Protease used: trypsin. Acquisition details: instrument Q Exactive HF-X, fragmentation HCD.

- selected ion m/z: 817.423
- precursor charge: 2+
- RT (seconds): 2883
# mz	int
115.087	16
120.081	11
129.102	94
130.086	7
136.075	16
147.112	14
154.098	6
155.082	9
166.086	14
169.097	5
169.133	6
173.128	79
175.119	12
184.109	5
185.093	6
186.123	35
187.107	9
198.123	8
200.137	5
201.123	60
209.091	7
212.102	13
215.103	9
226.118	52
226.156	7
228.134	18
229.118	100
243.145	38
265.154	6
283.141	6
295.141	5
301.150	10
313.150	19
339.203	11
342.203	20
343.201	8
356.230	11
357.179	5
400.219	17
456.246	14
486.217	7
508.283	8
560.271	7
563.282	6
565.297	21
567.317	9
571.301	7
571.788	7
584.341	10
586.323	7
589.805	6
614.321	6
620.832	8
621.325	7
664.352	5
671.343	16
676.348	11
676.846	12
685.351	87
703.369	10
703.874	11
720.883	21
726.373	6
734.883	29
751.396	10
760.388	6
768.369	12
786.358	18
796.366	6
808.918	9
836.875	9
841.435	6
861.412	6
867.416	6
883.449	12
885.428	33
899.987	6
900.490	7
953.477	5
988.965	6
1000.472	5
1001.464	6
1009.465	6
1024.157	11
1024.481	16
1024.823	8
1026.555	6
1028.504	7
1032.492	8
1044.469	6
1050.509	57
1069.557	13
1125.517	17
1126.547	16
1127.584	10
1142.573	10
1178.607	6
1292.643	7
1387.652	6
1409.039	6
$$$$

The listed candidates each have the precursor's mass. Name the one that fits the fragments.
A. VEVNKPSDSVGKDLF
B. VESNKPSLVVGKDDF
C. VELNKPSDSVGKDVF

Selected: C, VELNKPSDSVGKDVF. Counting the matched b and y ions gives 5 for A, 4 for B and 18 for C.

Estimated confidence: 99%
Interpreted peaks:
120.081 F immonium
166.086 y1
201.123 a2
229.118 b2
265.154 y2
301.150 internal-GKD
342.203 b3
356.230 internal-LNK
357.179 internal-ELN
400.219 internal-VGKD
456.246 b4
486.217 internal-PSDSV
508.283 y4
565.297 y5
567.317 b5-NH3
584.341 b5
589.805 y11(2+)
676.348 b13-H2O(2+)
676.846 b13-NH3(2+)
685.351 b13(2+)
703.369 y13(2+)
703.874 y13(2+)+i
726.373 b14-NH3(2+)
734.883 b14(2+)
751.396 y7
808.918 p-NH3(2+)
883.449 b8
1032.492 y10-H2O
1050.509 y10
1069.557 b10
1178.607 y11
1292.643 y12